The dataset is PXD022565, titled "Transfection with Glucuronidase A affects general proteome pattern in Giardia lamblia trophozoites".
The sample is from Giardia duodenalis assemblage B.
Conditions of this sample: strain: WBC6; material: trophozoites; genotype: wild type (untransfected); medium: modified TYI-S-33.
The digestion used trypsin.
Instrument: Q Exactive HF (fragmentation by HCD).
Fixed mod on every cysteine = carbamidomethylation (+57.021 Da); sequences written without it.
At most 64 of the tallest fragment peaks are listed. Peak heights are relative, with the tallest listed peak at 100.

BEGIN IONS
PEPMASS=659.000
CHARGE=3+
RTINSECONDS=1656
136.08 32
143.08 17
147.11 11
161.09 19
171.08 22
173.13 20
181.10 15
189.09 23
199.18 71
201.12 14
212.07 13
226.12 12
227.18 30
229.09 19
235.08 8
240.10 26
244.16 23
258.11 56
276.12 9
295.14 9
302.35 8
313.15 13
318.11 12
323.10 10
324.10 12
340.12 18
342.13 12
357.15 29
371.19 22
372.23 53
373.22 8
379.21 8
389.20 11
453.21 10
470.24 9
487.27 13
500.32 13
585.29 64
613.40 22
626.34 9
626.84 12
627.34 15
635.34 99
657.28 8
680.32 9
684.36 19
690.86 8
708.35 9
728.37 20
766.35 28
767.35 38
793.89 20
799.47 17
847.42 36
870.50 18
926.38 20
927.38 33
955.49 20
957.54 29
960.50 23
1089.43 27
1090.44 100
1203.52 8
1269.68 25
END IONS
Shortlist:
* STSLMGEPSQSAADLKPQK, probability 0.99
Modified residues: none | Explained intensity: 39% | Cleavages seen: 12 of 18 | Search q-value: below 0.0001 | Precursor neutral mass: 1973.978 Da
Fragment ions:
- 147.11: y1
- 372.23: y3
- 500.32: y4
- 613.40: y5
- 799.47: y7
- 870.50: y8
- 957.54: y9
- 1269.68: y12
- 635.34: y12(2+)
- 728.37: y14(2+)
- 793.89: y15(2+)
- 189.09: b2
- 276.12: b3
- 389.20: b4
- 626.34: y12-18(2+)
- 626.84: y12-17(2+)
- 690.86: y13-18(2+)
- 171.08: b2-18
- 258.11: b3-18
- 371.19: b4-18
- 161.09: a2
- 295.14: int. PSQ-18
- 313.15: int. PSQ
- 318.11: int. MGE
- 627.34: y12-17(2+) M+1
Likely interfering peptide: NNQLYVPDEPK (2+, m/z 658.83): b2 229.09, y2 244.16, b3 357.15, b4 470.24, y5 585.29, y6 684.36, y7 847.42